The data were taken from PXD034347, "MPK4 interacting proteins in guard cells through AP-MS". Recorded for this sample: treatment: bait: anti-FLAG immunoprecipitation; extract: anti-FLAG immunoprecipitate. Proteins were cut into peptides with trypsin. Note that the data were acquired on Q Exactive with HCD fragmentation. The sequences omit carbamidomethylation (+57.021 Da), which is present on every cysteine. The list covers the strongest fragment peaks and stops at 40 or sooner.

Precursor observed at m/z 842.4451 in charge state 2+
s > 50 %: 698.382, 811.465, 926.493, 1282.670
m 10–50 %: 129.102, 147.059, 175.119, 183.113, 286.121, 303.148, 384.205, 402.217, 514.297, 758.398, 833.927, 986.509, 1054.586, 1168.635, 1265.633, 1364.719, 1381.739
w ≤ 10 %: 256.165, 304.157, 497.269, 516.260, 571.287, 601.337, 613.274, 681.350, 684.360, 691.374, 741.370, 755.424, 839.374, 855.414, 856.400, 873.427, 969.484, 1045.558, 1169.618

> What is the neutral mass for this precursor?
First m/z − 1.00728, then × 2: 1682.876 Da.

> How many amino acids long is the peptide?
Length: 14 residues.

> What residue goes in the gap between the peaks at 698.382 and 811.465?
Observed difference: 113.083. Matching residue: leucine or isoleucine (L/I). Residue mass: 113.084.

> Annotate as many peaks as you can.
y1 175.119
b2-NH3 286.121
b2 303.148
y2 304.157
b3-H2O 384.205
b3 402.217
y4-NH3 497.269
y4 514.297
b4 516.260
b5-NH3 613.274
y6-NH3 681.350
y12 2+ 691.374
y6 698.382
b6-NH3 741.370
b6 758.398
y7 811.465
precursor-NH3 2+ 833.927
b7-H2O 855.414
b7-NH3 856.400
b7 873.427
y8 926.493
b8-NH3 969.484
b8 986.509
y9 1054.586
y10 1168.635
y11-NH3 1265.633
y11 1282.670
y12-NH3 1364.719
y12 1381.739

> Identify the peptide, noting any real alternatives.
CK(me)VNNKDLPSPIER
Certainty: fairly high